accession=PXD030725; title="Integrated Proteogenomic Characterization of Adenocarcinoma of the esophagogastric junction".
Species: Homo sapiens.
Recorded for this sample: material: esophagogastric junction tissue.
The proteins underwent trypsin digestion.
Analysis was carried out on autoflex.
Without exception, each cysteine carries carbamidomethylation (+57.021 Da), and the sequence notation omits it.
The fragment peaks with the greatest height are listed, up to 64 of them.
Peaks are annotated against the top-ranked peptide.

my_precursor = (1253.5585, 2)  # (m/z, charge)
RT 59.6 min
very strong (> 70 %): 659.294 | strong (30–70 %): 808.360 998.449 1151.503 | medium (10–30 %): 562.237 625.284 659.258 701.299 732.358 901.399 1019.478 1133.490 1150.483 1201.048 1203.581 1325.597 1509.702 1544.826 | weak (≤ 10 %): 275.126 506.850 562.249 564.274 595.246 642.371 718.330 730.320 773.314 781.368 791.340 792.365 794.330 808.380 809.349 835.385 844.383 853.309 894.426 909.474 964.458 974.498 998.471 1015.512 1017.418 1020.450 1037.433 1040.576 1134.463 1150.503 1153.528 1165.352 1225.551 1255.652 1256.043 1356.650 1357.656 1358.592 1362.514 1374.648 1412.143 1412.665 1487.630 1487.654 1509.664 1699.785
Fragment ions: 659.294 y8+; 808.360 b8+; 998.449 y13+; 1133.490 b12-NH3+; 1019.478 b11+; 901.399 y12+; 1150.503 b12+; 1487.654 y18+; 562.249 y7+; 791.340 b8-NH3+; 844.383 y11+
Shortlist:
#1 LYQSAGGMPGGMPGGFPGGGAPPSGGASS [probable, 90%]
Modified residues: none
Elemental formula: C107H160N30O36S2
Bonds covered: 8 of 28
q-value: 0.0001
Protein: Heat shock cognate 71 kDa protein (HSPA8, P11142)
Species: Homo sapiens
Precursor neutral mass: 2505.102 Da
Residues the ladder does not order: L1-M8, P9-G11, P13-F16, G19-A21, P23-S29